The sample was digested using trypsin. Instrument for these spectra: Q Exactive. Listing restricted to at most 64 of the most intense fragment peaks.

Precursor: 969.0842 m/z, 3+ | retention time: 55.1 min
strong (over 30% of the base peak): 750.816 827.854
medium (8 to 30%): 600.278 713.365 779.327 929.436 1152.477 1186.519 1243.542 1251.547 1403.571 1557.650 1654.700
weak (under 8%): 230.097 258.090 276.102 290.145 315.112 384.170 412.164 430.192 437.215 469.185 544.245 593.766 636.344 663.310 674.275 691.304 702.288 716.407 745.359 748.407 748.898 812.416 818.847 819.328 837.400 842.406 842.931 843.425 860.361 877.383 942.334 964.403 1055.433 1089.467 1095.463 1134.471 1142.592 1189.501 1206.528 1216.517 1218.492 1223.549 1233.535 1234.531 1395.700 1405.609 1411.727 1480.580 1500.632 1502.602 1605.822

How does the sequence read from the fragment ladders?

The 3+ precursor ion, m/z 969.0842, has neutral mass 2904.231 Da.

With water plus a proton (19.018) as the starting point, the y ladder from the C-terminus reads:
y2 290.145: +271.127 = a gap that fits D + R (order open)
y3 437.215: +147.070 = F
y4 600.278: +163.063 = Y
y5 713.365: +113.087 = L/I
y6 842.406: +129.041 = E
y7 929.436: +87.030 = S
y8 1089.467: +160.031 = C(+57.02)
y9 1186.519: +97.052 = P
y10 1243.542: +57.023 = G
y11 1403.571: +160.029 = C(+57.02)
y12 1500.632: +97.061 = P
y13 1557.650: +57.018 = G
y14 1654.700: +97.050 = P
Beyond the last y ion, up to the whole peptide (MH+): 1250.54 = a gap of unknown composition

b ladder from the N-terminus, baseline proton = 1.007:
b? 430.192: +429.185 = a gap of unknown composition
b? 691.304: +261.112 = a gap that fits F + N (order open)
b? 877.383: +186.079 = W
b? 1095.463: +218.080 = a gap that fits A + M(+15.99), or M + S (order open)
b? 1152.477: +57.014 = G
b? 1251.547: +99.070 = V
b? 1405.609: +154.062 = a gap that fits G + P (order open)

Result: <gap 429.185><gap 261.112>W<gap 218.080>GVPGPC(+57.02)GPC(+57.02)SELYF<gap 271.127>, incomplete where a mass is shown. Each L may be isoleucine.

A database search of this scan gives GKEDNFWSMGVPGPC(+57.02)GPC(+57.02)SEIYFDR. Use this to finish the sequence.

429.185: GKED, 429.186 by calculation
261.112: NF, 261.111 by calculation
218.080: SM, 218.073 by calculation
271.127: DR, 271.128 by calculation
Peptide mass: 2904.231 Da (calculated).

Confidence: secure, 99%
Explained peaks: 230.097 (internal PC(+57.02)-CO); 258.090 (internal PC(+57.02)); 276.102 (internal SMG); 290.145 (y2); 315.112 (internal GPC(+57.02)); 412.164 (internal PGPC(+57.02)); 430.192 (b4); 437.215 (y3); 469.185 (internal PGPC(+57.02)G); 593.766 (y9^2); 600.278 (y4); 663.310 (a6); 674.275 (b6-NH3); 691.304 (b6); 702.288 (y11^2); 713.365 (y5); 750.816 (y12^2); 779.327 (y13^2); 818.847 (y14-H2O^2); 827.854 (y14^2); 842.406 (y6); 860.361 (b16^2); 877.383 (b7); 929.436 (y7); 1089.467 (y8); 1095.463 (b9); 1134.471 (b10-H2O); 1152.477 (b10); 1186.519 (y9); 1223.549 (a11); 1233.535 (b11-H2O); 1234.531 (b11-NH3); 1243.542 (y10); 1251.547 (b11); 1403.571 (y11); 1405.609 (b13); 1500.632 (y12); 1557.650 (y13); 1654.700 (y14)